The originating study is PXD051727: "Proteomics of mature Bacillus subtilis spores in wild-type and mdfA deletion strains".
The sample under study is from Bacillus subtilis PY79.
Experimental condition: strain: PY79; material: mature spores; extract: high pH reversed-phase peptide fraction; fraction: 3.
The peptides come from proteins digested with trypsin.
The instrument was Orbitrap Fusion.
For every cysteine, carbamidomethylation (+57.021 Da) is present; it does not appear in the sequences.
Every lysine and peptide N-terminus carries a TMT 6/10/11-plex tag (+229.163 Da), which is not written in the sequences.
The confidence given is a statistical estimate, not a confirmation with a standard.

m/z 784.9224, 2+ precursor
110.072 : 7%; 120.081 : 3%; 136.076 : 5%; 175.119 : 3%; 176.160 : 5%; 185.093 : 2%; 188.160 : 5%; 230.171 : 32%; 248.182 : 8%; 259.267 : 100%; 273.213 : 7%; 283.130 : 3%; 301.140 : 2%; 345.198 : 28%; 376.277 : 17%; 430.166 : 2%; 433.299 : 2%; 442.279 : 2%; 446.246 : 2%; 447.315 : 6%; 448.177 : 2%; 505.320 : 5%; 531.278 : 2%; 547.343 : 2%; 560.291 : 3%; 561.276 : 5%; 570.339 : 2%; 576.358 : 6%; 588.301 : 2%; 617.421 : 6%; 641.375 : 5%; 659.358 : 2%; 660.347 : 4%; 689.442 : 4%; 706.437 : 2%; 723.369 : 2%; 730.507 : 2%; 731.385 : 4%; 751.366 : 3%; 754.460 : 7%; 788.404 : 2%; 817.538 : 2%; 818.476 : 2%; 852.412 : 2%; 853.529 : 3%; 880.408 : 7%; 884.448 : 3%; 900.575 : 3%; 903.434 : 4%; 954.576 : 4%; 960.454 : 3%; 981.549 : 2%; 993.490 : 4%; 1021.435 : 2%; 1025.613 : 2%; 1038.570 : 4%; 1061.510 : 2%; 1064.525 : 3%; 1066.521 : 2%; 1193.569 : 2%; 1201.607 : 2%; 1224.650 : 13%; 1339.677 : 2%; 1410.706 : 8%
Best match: N(+0.98)WGYELAEK
How sure: confident, 99%
Modifications: deamidation on N1; Theoretical neutral mass: 1567.8288 Da; Explained intensity: 37%; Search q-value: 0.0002; Protein match: Isocitrate dehydrogenase [NADP] (icd, P39126); Position in protein: 234-242; Protein's organism: Bacillus subtilis; Measured neutral mass: 1567.830 Da; Stretches of unproven order: none
Interpreted peaks:
  136.076 Imm-Y
  230.171 whole tag
  345.198 b1
  376.277 y1
  505.320 y2
  531.278 b2
  576.358 y3
  588.301 b3
  689.442 y4
  723.369 a4
  751.366 b4
  852.412 a5
  880.408 b5
  981.549 y6
  993.490 b6
  1038.570 y7
  1064.525 b7
  1193.569 b8
  1224.650 y8